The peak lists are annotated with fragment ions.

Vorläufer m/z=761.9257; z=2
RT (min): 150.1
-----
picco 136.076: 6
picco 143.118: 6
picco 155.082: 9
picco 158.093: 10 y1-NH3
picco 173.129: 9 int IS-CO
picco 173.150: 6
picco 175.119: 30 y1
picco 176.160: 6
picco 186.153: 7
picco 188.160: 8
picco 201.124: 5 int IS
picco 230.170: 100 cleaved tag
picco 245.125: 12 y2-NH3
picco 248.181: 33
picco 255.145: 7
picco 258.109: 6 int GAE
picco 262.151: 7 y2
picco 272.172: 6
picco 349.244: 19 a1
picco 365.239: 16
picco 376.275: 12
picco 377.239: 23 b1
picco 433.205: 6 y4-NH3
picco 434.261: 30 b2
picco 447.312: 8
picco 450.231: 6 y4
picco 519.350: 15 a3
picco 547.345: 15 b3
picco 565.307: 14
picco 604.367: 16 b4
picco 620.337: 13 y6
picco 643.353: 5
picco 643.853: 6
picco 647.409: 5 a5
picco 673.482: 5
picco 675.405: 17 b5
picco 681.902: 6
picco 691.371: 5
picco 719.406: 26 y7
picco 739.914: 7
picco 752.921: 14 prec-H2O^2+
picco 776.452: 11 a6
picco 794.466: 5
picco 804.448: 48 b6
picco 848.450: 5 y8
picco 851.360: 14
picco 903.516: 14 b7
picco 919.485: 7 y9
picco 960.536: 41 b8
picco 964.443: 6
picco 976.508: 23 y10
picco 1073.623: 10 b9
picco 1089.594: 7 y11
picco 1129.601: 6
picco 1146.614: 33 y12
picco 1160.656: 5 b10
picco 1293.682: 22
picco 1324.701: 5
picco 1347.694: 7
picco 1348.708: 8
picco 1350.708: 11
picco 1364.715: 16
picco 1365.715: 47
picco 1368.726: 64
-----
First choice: (+229.16)-FGLGAEVGISTSR (confidence 0.99)
Modifications: a TMT 6/10/11-plex tag on the N-terminus | Chemical formula: C64[13C]4H112N17[15N]O21 | Calculated mass: 1521.8354 Da | Precursor mass error: +1.0 ppm | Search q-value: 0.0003 | Observed mass: 1521.837 Da | Residues the ladder does not order: none

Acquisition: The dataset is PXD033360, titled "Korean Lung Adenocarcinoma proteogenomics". In terms of species, the sample is from Homo sapiens. Experimental condition: material: lung tissue; clinical group: never-smoker lung adenocarcinoma without EGFR or ALK alteration; extract: tryptic peptides, high-pH reversed-phase fraction, global proteome; fraction: 11. Protein digestion was performed with trypsin. The peptide ions were fragmented by HCD; the mass spectrometer was Q Exactive.